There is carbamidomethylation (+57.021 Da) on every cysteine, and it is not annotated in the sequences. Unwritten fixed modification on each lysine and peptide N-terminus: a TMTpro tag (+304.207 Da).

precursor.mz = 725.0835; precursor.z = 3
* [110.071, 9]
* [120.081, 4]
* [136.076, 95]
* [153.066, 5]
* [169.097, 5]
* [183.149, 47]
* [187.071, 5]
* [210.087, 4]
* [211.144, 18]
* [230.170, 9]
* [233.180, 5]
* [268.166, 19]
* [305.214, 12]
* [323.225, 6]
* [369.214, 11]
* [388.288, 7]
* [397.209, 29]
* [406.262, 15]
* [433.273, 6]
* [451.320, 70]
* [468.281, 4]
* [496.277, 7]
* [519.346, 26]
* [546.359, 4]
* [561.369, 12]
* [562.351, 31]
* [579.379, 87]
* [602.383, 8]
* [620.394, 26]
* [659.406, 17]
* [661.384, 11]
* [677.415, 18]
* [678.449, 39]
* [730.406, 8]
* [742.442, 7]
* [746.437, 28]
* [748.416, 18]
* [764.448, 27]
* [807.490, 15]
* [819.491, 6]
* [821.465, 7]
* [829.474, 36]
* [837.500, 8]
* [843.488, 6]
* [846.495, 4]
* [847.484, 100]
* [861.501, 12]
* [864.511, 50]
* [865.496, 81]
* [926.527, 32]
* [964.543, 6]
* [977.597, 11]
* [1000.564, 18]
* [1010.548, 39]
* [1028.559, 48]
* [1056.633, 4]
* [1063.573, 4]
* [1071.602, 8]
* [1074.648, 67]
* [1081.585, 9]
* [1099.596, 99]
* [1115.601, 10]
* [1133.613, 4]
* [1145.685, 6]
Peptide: TITGSTYAPIGEVQK
Certainty: firm
Modified residues: only the fixed ones; Elemental formula: C85[13C]14H163N19[15N]4O30; Calculated monoisotopic mass: 2172.2287 Da; Precursor error: -0.0 ppm; Backbone bonds with an ion: 14 of 14
Ions assigned:
m/z 136.076: immonium Y
m/z 169.097: int AP
m/z 183.149: int PI-CO
m/z 187.071: int GE
m/z 211.144: int PI
m/z 268.166: int PIG
m/z 305.214: tag ion
m/z 397.209: int PIGE
m/z 406.262: b1
m/z 451.320: y1
m/z 496.277: int PIGEV
m/z 519.346: b2
m/z 561.369: y2-H2O
m/z 562.351: y2-NH3
m/z 579.379: y2
m/z 602.383: b3-H2O
m/z 620.394: b3
m/z 659.406: b4-H2O
m/z 677.415: b4
m/z 678.449: y3
m/z 746.437: b5-H2O
m/z 764.448: b5
m/z 807.490: y4
m/z 837.500: a6
m/z 846.495: y5-H2O
m/z 847.484: b6-H2O
m/z 864.511: y5
m/z 865.496: b6
m/z 977.597: y6
m/z 1000.564: a7
m/z 1010.548: b7-H2O
m/z 1028.559: b7
m/z 1056.633: y7-H2O
m/z 1071.602: a8
m/z 1074.648: y7
m/z 1081.585: b8-H2O
m/z 1099.596: b8
m/z 1145.685: y8

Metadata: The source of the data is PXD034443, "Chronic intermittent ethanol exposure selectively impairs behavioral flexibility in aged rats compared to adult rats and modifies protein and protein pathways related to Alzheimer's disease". The sample derives from Rattus norvegicus. Digested with trypsin. The instrument used was Q Exactive HF.